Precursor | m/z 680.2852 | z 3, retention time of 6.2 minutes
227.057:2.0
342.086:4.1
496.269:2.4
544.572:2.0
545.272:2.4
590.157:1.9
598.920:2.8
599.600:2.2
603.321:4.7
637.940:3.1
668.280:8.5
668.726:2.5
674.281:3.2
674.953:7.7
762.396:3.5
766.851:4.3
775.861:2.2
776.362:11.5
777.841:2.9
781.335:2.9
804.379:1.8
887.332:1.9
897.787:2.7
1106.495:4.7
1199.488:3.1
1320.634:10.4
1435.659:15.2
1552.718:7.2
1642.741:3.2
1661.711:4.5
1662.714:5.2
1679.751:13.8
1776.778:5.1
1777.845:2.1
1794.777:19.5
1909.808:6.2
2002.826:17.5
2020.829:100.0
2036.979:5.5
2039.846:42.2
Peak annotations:
762.396,y6
496.269,y8++
603.321,y10++
775.861,y13++
1679.751,y14
1794.777,y15
1909.808,y16
1661.711,b14
545.272,y9-NH3++
766.851,y13-H2O++
1662.714,y14-NH3
1776.778,y15-H2O
674.281,precursor-H2O+++
Putative IDs:
1. EDDEDDDVDTKKQKTEE (99%)
Formula: C80H127N21O41 | Calculated monoisotopic mass: 2037.8498 Da | Mass error: -7.9 ppm | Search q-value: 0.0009 | Observed mass: 2037.834 Da

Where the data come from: The sample was taken from Mus musculus. Enzyme: none (no digestion step). Acquired on timsTOF Pro.